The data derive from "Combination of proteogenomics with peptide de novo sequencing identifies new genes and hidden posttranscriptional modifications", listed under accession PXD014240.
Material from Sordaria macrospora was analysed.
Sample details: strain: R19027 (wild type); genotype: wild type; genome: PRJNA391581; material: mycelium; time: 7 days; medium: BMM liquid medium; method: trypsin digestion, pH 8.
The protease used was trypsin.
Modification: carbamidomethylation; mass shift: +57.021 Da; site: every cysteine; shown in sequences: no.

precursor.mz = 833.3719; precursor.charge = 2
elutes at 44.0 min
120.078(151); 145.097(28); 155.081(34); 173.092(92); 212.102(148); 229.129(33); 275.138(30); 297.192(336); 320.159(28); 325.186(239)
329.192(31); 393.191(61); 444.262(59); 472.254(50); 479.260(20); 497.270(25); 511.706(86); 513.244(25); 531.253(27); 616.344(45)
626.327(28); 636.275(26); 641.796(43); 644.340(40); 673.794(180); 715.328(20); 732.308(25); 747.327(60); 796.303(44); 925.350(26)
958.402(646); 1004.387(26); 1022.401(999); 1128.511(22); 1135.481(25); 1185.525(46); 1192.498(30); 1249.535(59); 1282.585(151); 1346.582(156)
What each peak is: 393.191 y(3) +AM(ox)R, 636.275 y(6) +GAD, 796.303 y(7) +C, 925.350 y(8) +E, 1022.401 y(9) +P, 511.706 y(9)++, 1135.481 y(10) +I, 1192.498 y(11) +G, 1249.535 y(12) +G, 1346.582 y(13) +P, 673.794 y(13)++, 747.327 y(14)++ +F, 173.092 b(2) +TA, 320.159 b(3) +F, 531.253 b(6) +PGG, 644.340 b(7) +I, 329.192 y(3)-CH4SO, 732.308 y(7)-CH4SO, 958.402 y(9)-CH4SO, 1004.387 y(9)-H2O, 1128.511 y(11)-CH4SO, 1185.525 y(12)-CH4SO, 1282.585 y(13)-CH4SO, 641.796 y(13)-CH4SO++, 715.328 y(14)-CH4SO++, 155.081 b(2)-H2O, 513.244 b(6)-H2O, 626.327 b(7)-H2O, 145.097 a(2), 616.344 a(7), 212.102 int PGG, 325.186 int PGGI
Best match: TAFPGGIPECGADAM(ox)R (confident, 99%)
Modified residues: oxidation on M15; Chemical formula: C69H108N20O24S2; Theoretical neutral mass: 1664.7287 Da; Precursor mass error: +0.3 ppm; Matched intensity: 83%; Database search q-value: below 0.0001; Residues the ladder does not order: T1-A2, G11-D13, A14-R16